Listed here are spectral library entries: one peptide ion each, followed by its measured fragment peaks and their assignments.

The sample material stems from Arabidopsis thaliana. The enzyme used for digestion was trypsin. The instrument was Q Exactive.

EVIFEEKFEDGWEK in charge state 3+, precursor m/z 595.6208
227.177   999
752.399   780
199.182   594
120.082   505 <immonium F>
865.483   503
964.555   378
129.103   321 <y1-H2O>
201.125   280 <a2>
185.166   264
758.422   258
326.246   232
866.501   202
183.114   198
910.400   196 <y7>
508.254   178
175.119   173
659.351   168
147.114   161 <y1>
722.339   157 <y11(2+)>
217.135   155
632.283   154
245.131   152
229.120   143 <b2>
905.487   142
233.166   126
317.220   120
240.136   118
204.135   115
695.373   114
524.240   113
586.781   110
501.773   107
1002.535   107
437.214   103
519.258   103 <y4>
258.145   102 <y2-H2O>
213.160   101
261.974   95
249.125   95
136.076   90
159.093   88 <immonium W>
130.087   86 <y1-NH3>
324.193   84 <b3-H2O>
722.826   84
159.077   80
751.365   80
735.378   79
549.268   72
638.349   71
634.283   71 <y5>
637.323   69
131.082   69
261.161   65
1167.544   64 <y9>
546.268   64
277.119   63
521.279   55
211.109   43 <b2-H2O>
344.197   41
660.332   41
763.331   41 <y6>
639.783   40 <y10-H2O(2+)>
778.869   39 <y12(2+)>
343.164   38
Estimated probability: 99%